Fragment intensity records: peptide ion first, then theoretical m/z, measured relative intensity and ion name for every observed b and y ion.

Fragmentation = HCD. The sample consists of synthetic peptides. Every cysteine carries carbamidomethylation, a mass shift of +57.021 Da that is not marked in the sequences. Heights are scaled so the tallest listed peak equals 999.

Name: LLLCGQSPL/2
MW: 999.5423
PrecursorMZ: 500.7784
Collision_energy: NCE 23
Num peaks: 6
227.175 999 b2
340.259 184 b3
444.245 86 y4
661.297 145 y6
774.381 396 y7
869.455 123 b8

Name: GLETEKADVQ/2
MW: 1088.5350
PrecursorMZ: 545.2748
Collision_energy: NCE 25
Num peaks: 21
147.076 999 y1
171.113 494 b2
246.145 155 y2
300.155 159 b3
361.172 12 y3
395.701 14 y7(2+)
401.203 73 b4
422.706 26 b8(2+)
432.209 25 y4
460.222 95 y8(2+)
472.240 39 b9(2+)
516.764 22 y9(2+)
530.246 53 b5
560.304 160 y5
658.341 15 b6
689.346 240 y6
729.378 67 b7
790.394 715 y7
844.405 332 b8
919.437 563 y8
943.473 790 b9

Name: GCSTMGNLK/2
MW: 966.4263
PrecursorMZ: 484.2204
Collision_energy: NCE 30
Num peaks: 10
147.113 132 y1
218.059 311 b2
260.197 60 y2
305.091 41 b3
374.240 37 y3
431.261 259 y4
455.710 29 y8(2+)
562.302 245 y5
663.349 259 y6
750.381 999 y7

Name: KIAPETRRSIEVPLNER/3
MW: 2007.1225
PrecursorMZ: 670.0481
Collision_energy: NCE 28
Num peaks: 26
175.119 999 y1
242.186 116 b2
304.162 44 y2
313.223 190 b3
314.674 59 y5(2+)
418.204 21 y3
476.788 90 b8(2+)
520.304 84 b9(2+)
539.319 117 b5
576.846 32 b10(2+)
606.838 71 y10(2+)
628.341 507 y5
641.367 523 b11(2+)
690.902 143 b12(2+)
727.410 459 y6
735.413 206 y12(2+)
795.970 36 b14(2+)
796.468 129 b7
848.460 154 y14(2+)
852.991 55 b15(2+)
856.452 69 y7
883.979 218 y15(2+)
917.513 243 b16(2+)
940.521 58 y16(2+)
969.536 56 y8
1056.568 93 y9

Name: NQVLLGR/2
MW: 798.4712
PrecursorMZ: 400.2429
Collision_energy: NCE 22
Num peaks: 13
175.119 12 y1
229.658 5 y4(2+)
232.140 155 y2
243.109 530 b2
279.192 4 y5(2+)
342.177 191 b3
343.221 33 y6(2+)
345.224 249 y3
455.261 26 b4
458.309 757 y4
557.377 999 y5
568.345 11 b5
685.436 20 y6

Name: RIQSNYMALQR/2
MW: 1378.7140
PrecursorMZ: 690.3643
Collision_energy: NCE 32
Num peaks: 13
175.119 999 y1
482.737 165 b8(2+)
599.326 143 b5
618.339 109 y5
762.389 254 b6
893.430 295 b7
895.445 120 y7
964.467 657 b8
982.477 223 y8
1077.551 336 b9
1110.536 180 y9
1205.609 345 b10
1223.620 311 y10

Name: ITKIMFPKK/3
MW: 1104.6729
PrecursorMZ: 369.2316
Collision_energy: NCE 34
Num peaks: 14
147.113 293 y1
186.634 35 y3(2+)
215.139 26 b2
275.208 207 y2
343.234 147 b3
372.261 999 y3
446.278 45 y7(2+)
456.318 57 b4
496.802 24 y8(2+)
519.329 323 y4
587.359 22 b5
650.369 258 y5
763.453 445 y6
891.548 14 y7

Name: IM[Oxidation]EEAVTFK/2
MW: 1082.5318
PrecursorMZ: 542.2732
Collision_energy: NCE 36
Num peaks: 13
147.113 514 y1
261.127 322 b2
294.181 520 y2
390.169 86 b3
395.229 999 y3
485.731 64 y8(2+)
494.297 244 y4
519.212 18 b4
565.334 419 y5
590.249 55 b5
694.377 380 y6
823.420 796 y7
970.455 306 y8

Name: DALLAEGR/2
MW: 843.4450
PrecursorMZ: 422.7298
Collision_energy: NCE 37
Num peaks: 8
175.119 236 y1
187.071 620 b2
232.140 665 y2
300.155 178 b3
361.183 167 y3
432.220 999 y4
545.304 994 y5
658.388 289 y6

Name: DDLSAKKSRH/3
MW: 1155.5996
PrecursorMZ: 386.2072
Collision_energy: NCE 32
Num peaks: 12
156.077 999 y1
231.061 110 b2
328.204 142 y5(2+)
363.722 144 y6(2+)
399.210 230 y3
407.238 425 y7(2+)
463.780 260 y8(2+)
521.294 101 y9(2+)
527.305 290 y4
655.400 58 y5
726.437 41 y6
813.469 55 y7

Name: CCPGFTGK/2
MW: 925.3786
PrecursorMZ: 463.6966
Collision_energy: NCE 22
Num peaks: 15
147.113 20 y1
204.134 28 y2
303.666 25 y6(2+)
305.182 40 y3
321.069 402 b2
383.681 16 y7(2+)
418.121 9 b3
452.250 13 y4
475.143 5 b4
509.272 31 y5
606.325 999 y6
622.211 16 b5
723.259 10 b6
766.355 28 y7
780.280 4 b7

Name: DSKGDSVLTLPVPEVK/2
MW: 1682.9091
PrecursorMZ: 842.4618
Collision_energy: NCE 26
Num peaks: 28
147.113 99 y1
246.181 246 y2
331.161 72 b3
375.224 14 y3
388.183 83 b4
472.277 999 y4
503.210 211 b5
571.345 34 y5
590.242 84 b6
668.398 780 y6
689.310 215 b7
741.432 266 y14(2+)
769.409 15 b15(2+)
781.482 294 y7
784.948 507 y15(2+)
802.394 190 b8
882.529 467 y8
903.442 145 b9
995.614 604 y9
1016.526 372 b10
1094.682 128 y10
1113.579 17 b11
1181.714 172 y11
1212.647 372 b12
1296.741 84 y12
1353.762 291 y13
1438.742 79 b14
1537.811 41 b15

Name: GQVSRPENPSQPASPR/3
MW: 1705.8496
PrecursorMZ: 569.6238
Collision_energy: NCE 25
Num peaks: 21
175.119 28 y1
186.087 281 b2
264.150 219 y5(2+)
264.648 53 b5(2+)
272.172 27 y2
285.156 64 b3
420.222 145 y8(2+)
434.717 39 b8(2+)
477.244 32 y9(2+)
483.244 84 b9(2+)
526.760 136 b10(2+)
527.294 999 y5
528.289 264 b5
590.789 109 b11(2+)
655.352 268 y6
711.858 321 y13(2+)
742.384 45 y7
761.392 486 y14(2+)
839.437 42 y8
868.427 220 b8
1180.571 72 b11

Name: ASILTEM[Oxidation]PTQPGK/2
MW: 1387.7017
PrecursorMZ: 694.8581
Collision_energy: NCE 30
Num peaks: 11
147.113 223 y1
159.076 74 b2
204.134 111 y2
272.160 260 b3
301.187 999 y3
385.245 84 b4
627.346 454 y6
774.381 225 y7
903.424 268 y8
1004.472 444 y9
1117.556 202 y10